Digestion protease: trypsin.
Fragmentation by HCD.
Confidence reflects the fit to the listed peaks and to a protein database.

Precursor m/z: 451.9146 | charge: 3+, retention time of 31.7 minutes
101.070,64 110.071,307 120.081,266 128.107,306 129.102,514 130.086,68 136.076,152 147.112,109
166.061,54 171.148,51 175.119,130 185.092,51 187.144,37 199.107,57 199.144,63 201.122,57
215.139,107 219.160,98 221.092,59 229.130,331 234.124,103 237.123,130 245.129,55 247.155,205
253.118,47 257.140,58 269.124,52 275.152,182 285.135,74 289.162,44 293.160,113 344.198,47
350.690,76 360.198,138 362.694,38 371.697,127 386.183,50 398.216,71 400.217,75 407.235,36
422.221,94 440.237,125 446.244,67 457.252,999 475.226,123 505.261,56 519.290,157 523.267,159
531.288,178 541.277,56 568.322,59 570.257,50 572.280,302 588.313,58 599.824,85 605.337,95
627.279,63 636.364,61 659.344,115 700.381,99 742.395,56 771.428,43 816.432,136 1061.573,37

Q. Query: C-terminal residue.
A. Residue: arginine (R).

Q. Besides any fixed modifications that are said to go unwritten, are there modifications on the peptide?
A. Yes, it has acetylation on the N-terminus.

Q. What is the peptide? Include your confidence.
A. [+42.0106]-LHFTIKDPANR
Confidence: 99%

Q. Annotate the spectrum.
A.
m/z 457.252: y4
m/z 229.130: y4(2+)
m/z 110.071: imm H
m/z 128.107: a1
m/z 572.280: y5
m/z 120.081: imm F
m/z 275.152: b2-H2O
m/z 531.288: y9(2+)
m/z 523.267: b4-H2O
m/z 360.198: y3
m/z 175.119: y1
m/z 293.160: b2
m/z 215.139: internal TI
m/z 700.381: y6
m/z 422.221: b3-H2O
m/z 599.824: y10(2+)
m/z 350.690: y6(2+)
m/z 400.217: y10(3+)
m/z 285.135: internal HF
m/z 446.244: prec-NH3(3+)
m/z 257.140: internal HF-CO
m/z 541.277: b4
m/z 386.183: internal HFT
m/z 289.162: y2
m/z 1061.573: y9
m/z 187.144: internal TI-CO
m/z 407.235: y7(2+)